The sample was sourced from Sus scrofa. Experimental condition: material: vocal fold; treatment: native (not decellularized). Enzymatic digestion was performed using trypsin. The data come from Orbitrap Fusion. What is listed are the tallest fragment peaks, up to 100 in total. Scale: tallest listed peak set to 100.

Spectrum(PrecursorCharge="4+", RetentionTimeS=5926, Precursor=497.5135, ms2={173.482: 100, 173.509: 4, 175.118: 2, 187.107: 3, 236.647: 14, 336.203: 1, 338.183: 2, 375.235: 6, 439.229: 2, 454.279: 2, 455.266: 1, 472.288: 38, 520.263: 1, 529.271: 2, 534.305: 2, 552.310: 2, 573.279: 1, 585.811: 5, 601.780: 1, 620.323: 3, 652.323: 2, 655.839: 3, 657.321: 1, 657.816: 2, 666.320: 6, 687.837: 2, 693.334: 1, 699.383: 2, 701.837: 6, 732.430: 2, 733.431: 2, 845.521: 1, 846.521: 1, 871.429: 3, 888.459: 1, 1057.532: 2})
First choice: SIHTLFGDK(+58.01)LC(+58.01)AIPSLR (confidence 0.75)
Neutral mass: 1986.025 Da
Labelled peaks: 175.12: y1, 236.65: y4^2, 338.18: b3, 375.24: y3, 439.23: b4, 454.28: y4-H2O, 455.27: y4-NH3, 472.29: y4, 520.26: b9-H2O^2, 529.27: b9^2, 534.31: b5-H2O, 552.31: b5, 585.81: b10^2, 666.32: b11^2, 699.38: b6, 701.84: b12^2, 871.43: b8, 1057.53: b9